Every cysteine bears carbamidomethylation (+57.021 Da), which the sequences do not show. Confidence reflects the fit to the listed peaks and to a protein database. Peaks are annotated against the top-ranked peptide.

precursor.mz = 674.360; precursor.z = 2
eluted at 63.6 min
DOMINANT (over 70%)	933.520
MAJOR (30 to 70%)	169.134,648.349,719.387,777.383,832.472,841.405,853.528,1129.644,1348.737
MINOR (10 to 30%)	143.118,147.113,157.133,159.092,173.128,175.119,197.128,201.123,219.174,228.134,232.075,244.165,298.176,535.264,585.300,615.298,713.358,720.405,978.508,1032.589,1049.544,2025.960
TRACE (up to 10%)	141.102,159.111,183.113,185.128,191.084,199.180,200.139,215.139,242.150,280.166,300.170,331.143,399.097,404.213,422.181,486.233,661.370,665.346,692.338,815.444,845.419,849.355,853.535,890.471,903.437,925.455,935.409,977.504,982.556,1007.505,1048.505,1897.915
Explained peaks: 175.119 y1, 422.181 y3, 535.264 y4, 648.349 y5, 719.387 y6, 832.472 y7, 933.520 y8, 1032.589 y9, 1129.644 y10, 815.444 y7-17, 191.084 a2, 280.166 int(PVT-18), 298.176 int(PVT)
Plausible peptides:
  MSPVTIALISCR (99%)
Modifications: only the fixed ones | Theoretical neutral mass: 1346.7050 Da | Matched intensity: 35% | Bond coverage: 9 of 11 | Observed mass: 1346.705 Da

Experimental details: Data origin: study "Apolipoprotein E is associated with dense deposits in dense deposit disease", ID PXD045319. The sample was obtained from Homo sapiens. The study compares the glomerular proteome of two forms of C3 glomerulopathy, dense deposit disease and C3 glomerulonephritis, to explain why deposits appear dense only in dense deposit disease. Glomeruli were laser-microdissected from kidney biopsies of patient cases and controls and analysed by label-free LC-MS/MS. Sample details: material: laser-microdissected glomeruli (FFPE kidney biopsy); clinical group: dense deposit disease. Protein cleavage by trypsin.